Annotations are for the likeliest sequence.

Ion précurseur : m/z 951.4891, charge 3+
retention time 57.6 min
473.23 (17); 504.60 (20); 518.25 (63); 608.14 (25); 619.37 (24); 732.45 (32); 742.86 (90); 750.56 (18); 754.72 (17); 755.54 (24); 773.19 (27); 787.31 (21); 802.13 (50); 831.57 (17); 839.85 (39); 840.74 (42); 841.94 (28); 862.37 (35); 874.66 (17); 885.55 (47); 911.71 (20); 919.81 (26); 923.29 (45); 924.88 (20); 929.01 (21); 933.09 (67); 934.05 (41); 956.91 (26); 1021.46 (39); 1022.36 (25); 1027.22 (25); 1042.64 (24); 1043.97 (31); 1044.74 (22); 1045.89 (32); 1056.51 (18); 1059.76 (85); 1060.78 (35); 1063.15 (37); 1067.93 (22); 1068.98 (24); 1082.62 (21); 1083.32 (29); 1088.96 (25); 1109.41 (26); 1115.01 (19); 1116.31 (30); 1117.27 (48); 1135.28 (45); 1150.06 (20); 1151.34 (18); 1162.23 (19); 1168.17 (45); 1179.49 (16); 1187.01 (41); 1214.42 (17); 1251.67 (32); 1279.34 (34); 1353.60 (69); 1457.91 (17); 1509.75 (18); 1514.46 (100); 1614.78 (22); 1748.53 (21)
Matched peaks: 518.25 [y4], 619.37 [y5], 732.45 [y6], 831.57 [y7], 787.31 [y15^2], 1168.17 [b24^2], 1353.60 [b27^2], 1082.62 [y21-H2O^2], 473.23 [a5], 1251.67 [b26-H2O^2 or a13]
Peptide call: EVGSQAVSYTTGVPAMIGAAMVLTGQWK, fairly high, 90%
Mods: none
Formula: C126H202N32O39S2
Error: +7.2 ppm
Protein: Carboxynorspermidine dehydrogenase (C8U37_12522, A0A2T5IAU4)
Order taken from the database: E1-V13, P14-M21, G25-W27

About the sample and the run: The biological material was derived from Trichococcus patagoniensis. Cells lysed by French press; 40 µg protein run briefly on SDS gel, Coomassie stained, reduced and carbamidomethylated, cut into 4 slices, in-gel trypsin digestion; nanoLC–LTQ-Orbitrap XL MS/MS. Recorded for this sample: strain: DSM 18806T; material: cells; treatment: growth at 30 °C; extract: French press lysate, in-gel tryptic digest; fraction: gel slice b. The protein sample was treated with trypsin for digestion. Frag. method: CID. The fragment scans are low resolution (about ±0.5 m/z).